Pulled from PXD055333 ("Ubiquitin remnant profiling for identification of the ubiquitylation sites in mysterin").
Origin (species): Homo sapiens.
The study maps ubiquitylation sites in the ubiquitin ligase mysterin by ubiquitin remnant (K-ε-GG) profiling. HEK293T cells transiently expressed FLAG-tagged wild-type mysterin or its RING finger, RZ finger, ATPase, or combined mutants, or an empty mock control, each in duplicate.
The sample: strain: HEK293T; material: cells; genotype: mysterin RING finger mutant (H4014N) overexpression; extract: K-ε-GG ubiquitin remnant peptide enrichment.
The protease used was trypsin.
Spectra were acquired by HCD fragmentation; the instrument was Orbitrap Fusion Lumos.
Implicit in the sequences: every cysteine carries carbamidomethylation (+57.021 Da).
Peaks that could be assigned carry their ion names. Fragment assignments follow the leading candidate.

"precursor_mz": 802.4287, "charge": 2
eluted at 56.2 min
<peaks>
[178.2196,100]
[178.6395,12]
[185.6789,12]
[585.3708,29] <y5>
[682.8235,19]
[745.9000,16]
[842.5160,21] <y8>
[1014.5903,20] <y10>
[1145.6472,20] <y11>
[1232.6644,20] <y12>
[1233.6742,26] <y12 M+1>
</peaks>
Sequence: K(gg)ESMATGSIPITVR, strong, 90%
Molecular formula: C67H118N20O23S; Monoisotopic mass: 1602.8399 Da; Precursor mass error: +1.8 ppm; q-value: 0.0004; From protein: DNA replication licensing factor MCM2 (MCM2, P49736); Residues: 752-765